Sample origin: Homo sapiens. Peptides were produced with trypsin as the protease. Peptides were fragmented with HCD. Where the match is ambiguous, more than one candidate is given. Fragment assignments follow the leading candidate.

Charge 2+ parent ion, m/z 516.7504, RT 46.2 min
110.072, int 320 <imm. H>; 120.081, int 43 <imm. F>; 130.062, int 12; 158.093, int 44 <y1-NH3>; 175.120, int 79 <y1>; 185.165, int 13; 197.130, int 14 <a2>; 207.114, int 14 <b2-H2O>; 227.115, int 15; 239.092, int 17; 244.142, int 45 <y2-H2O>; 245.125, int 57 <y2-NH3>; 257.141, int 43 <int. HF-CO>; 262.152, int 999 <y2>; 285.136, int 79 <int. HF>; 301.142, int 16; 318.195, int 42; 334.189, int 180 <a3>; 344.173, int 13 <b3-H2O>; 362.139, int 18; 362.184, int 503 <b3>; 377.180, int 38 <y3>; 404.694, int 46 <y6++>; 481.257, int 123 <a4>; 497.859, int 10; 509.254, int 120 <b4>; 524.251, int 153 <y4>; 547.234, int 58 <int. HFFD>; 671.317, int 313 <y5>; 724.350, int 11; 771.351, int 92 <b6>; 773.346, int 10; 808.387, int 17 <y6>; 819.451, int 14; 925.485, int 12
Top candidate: [-17.0265]-QLHFFDSR
Conf.: firm, 99%
Other possibilities: none
Theoretical neutral mass: 1031.4825 Da
Error: +3.6 ppm
Backbone bonds with an ion: 6 of 7
Protein: Solute carrier organic anion transporter family member 6A1 (SLCO6A1, Q86UG4)
Order taken from the database: Q1-L2